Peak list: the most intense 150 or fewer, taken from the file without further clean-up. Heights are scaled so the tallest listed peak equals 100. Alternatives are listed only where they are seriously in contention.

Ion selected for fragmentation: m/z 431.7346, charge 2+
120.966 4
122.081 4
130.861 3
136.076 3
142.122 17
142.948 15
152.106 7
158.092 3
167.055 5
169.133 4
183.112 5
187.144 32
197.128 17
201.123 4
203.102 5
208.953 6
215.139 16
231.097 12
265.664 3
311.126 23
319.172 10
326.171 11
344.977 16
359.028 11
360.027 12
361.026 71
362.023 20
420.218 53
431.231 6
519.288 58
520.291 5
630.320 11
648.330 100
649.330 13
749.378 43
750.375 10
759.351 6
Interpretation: LTEVTSGR (confidence 0.99)
PTMs: none
Monoisotopic mass: 861.4556 Da
Precursor mass error: -1.1 ppm
Matched intensity: 63%
Backbone bonds with an ion: 5 of 7
From protein: Tol-Pal system protein TolB (tolB, Q9KR11)
Position in protein: 300-307
Neutral mass: 861.455 Da
Residues the ladder does not order: S6-R8
Fragment ions:
- y1-17, 158.092
- internal-VT-18, 183.112
- a2, 187.144
- b2-18, 197.128
- internal-VT, 201.123
- internal-TE-28, 203.102
- b2, 215.139
- internal-TE, 231.097
- y3, 319.172
- b3-18, 326.171
- y4, 420.218
- y5, 519.288
- y5 13C, 520.291
- y6-18, 630.320
- y6, 648.330
- y6 13C, 649.330
- y7, 749.378
- y7 13C, 750.375

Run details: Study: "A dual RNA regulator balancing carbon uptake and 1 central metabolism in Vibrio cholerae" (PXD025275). organism=Vibrio cholerae O1 biovar El Tor str. N16961. Enzyme used for proteolysis: trypsin. These are HCD spectra acquired on Q Exactive Plus.